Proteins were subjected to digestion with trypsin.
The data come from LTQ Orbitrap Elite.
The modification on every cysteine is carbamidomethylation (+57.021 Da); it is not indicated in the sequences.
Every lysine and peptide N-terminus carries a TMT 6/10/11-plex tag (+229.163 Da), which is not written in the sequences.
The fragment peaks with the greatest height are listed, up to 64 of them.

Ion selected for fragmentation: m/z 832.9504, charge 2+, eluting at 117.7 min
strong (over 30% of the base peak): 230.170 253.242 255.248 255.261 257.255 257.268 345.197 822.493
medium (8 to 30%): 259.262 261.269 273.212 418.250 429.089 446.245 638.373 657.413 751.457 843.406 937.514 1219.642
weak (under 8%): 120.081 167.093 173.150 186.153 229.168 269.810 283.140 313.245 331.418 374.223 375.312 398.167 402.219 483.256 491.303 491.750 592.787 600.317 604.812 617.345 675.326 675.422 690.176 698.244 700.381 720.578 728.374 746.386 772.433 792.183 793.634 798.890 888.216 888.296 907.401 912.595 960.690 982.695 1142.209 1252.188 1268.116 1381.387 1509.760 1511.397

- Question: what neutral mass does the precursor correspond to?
  The m/z less the proton mass (1.00728), all multiplied by 2, is 1663.886 Da.

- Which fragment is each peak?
  y3 +KDF 638.373, y4 +L 751.457, y5 +A 822.493, y6 +N(deam) 937.514, y9 +PGQ 1219.642, b1 +D 345.197, b2 +T 446.245, b4 +PG 600.317, b5 +Q 728.374, b6 +N(deam) 843.406, a2 418.250, a5 700.381, int(PGQ) 283.140, int(PGQN(deam)) 398.167, int(N(deam)ALK) 657.413, imm(F) 120.081, whole tag 230.170

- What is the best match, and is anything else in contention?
  DTPGQN(deam)ALKDF 99%

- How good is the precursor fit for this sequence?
  m/z calculated: 832.9484. Resulting error: +2.4 ppm.

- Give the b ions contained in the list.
  b1, b2, b4, b5 and b6.